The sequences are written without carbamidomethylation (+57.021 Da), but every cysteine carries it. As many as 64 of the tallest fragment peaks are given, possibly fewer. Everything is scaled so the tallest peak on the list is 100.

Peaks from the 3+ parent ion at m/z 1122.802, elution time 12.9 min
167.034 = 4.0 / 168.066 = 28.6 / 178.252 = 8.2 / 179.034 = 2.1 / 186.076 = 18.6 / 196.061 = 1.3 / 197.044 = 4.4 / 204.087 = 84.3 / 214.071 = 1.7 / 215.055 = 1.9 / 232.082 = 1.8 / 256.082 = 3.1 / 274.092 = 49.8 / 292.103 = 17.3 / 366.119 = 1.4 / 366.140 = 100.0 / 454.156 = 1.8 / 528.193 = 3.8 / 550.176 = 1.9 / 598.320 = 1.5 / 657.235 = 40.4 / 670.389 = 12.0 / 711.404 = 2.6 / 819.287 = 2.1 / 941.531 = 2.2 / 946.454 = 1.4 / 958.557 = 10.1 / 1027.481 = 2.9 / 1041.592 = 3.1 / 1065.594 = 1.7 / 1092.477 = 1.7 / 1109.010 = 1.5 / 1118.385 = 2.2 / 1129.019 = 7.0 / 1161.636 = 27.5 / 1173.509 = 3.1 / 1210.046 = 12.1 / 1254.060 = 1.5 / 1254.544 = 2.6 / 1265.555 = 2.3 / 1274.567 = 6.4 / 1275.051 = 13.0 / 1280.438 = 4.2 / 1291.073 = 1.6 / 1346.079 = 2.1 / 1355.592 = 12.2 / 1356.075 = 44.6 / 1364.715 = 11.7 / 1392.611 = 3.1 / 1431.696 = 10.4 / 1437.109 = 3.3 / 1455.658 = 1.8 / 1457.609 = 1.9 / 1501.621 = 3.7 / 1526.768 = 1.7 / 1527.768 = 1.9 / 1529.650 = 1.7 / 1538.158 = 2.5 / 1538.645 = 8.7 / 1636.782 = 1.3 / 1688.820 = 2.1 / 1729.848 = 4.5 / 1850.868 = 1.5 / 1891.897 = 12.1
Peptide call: TPLTAN[Glycan:HexNAc5Hex5NeuAc2]ITK, probability 90%
Modifications: an N-glycan of composition HexNAc5Hex5NeuAc2 on N6 | Measured neutral mass: 3365.384 Da | Residues the ladder does not order: T1-N6, T8-K9
Fragment ions:
mz,ion
366.14,oxonium HexHexNAc
204.09,oxonium HexNAc
274.09,oxonium NeuAc-H2O
657.24,oxonium HexHexNAcNeuAc
168.07,oxonium HexNAc-2H2O
1161.64,Y1
186.08,oxonium HexNAc-H2O
292.10,oxonium NeuAc
1364.72,Y2
958.56,Y0
528.19,oxonium Hex2HexNAc
711.40,b7
1688.82,Y4
1527.77,Y3 M+1
1526.77,Y3
1850.87,Y5
598.32,b6

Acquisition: Sample from Homo sapiens. Recorded for this sample: material: blood plasma IgG; clinical group: healthy control. Proteolysis was carried out with trypsin. Tandem mass spectra were obtained on Orbitrap Fusion Lumos by means of HCD fragmentation.